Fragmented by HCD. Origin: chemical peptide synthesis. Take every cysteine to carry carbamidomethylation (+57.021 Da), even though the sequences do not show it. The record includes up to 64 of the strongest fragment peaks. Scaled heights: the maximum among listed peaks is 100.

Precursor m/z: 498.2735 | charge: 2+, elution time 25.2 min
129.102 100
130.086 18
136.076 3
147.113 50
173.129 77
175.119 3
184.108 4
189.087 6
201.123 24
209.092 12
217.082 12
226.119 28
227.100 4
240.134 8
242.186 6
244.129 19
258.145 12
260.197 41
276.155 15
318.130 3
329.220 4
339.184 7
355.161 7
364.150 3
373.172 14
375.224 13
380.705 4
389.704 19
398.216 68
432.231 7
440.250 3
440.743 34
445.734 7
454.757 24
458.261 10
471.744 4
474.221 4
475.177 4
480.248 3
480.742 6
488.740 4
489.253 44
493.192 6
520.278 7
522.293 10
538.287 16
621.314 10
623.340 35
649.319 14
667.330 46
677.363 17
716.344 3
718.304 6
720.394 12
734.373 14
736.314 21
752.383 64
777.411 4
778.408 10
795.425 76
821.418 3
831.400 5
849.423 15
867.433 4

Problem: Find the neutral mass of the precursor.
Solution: Multiplying (m/z − 1.00728) by 2 gives a neutral mass of 994.532 Da.

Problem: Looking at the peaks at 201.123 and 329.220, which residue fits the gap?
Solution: Spacing 128.097 -> lysine (K), residue mass 128.095.

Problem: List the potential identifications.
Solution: SLKEYVEK
Confidence: high

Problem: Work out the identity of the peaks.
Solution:
- 129.10: y1-H2O
- 130.09: y1-NH3
- 136.08: Imm-Y
- 147.11: y1
- 173.13: a2
- 201.12: b2
- 242.19: internal-LK
- 258.15: y2-H2O
- 276.16: y2
- 329.22: b3
- 375.22: y3
- 389.70: y6-NH3 2+
- 398.22: y6 2+
- 440.25: b4-H2O
- 454.76: y7 2+
- 458.26: b4
- 520.28: y4-H2O
- 538.29: y4
- 649.32: y5-H2O
- 667.33: y5
- 720.39: b6
- 777.41: y6-H2O
- 795.43: y6

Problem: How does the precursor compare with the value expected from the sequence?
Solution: Against the calculated m/z of 498.2740, the error is -1.1 ppm.